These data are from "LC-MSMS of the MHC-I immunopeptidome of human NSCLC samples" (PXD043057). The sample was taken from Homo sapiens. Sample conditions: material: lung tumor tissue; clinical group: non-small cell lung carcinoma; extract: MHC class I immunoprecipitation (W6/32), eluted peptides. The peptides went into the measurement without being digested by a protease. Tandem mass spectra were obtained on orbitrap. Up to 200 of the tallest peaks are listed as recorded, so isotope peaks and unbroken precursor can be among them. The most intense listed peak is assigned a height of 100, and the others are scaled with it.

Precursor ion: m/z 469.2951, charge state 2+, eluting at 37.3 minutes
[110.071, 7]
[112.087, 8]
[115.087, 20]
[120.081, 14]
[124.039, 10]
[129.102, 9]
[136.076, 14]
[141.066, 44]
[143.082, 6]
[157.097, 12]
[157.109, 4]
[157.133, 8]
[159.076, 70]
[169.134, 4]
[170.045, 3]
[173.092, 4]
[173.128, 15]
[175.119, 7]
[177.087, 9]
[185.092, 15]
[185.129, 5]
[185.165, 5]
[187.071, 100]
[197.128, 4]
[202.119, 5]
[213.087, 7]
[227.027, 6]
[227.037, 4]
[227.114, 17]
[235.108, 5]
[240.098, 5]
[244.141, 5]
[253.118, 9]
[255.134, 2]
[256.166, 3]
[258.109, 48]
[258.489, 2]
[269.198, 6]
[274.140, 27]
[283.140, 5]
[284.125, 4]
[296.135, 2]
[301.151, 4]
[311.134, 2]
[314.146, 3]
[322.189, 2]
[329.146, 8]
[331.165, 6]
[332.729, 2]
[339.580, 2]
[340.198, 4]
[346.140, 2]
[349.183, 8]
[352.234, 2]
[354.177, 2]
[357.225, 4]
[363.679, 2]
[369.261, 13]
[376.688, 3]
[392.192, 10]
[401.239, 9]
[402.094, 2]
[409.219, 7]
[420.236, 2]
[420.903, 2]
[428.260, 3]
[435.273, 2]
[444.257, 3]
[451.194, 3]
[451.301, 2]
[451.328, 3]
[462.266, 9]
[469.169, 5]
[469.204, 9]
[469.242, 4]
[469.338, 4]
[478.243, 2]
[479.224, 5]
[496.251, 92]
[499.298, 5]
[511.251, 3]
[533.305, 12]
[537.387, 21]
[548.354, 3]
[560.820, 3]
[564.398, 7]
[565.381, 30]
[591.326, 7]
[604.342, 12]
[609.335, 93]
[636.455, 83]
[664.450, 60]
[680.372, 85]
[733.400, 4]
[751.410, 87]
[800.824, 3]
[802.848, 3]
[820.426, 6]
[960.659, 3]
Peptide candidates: {"LVRPVVPSA": "probable"}
Modifications: none | Formula: C43H76N12O11 | Precursor mass error: -0.0 ppm | Backbone bonds with an ion: 4 of 8 | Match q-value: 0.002
Labelled peaks:
ion	m/z
imm R-NH3	112.087
y2-H2O	159.076
y2	177.087
a2	185.165
y3	274.140
b6 2+	332.729
b3-NH3	352.234
b3	369.261
a5	537.387
b5-NH3	548.354
b5	565.381
a6	636.455
b6	664.450
Probably co-isolated: GEAAISRSF (2+), giving b2 187.071, y2 253.118, b3 258.109, b4 329.146, y3 409.219, y4 496.251, y5 609.335, y6 680.372, y7 751.410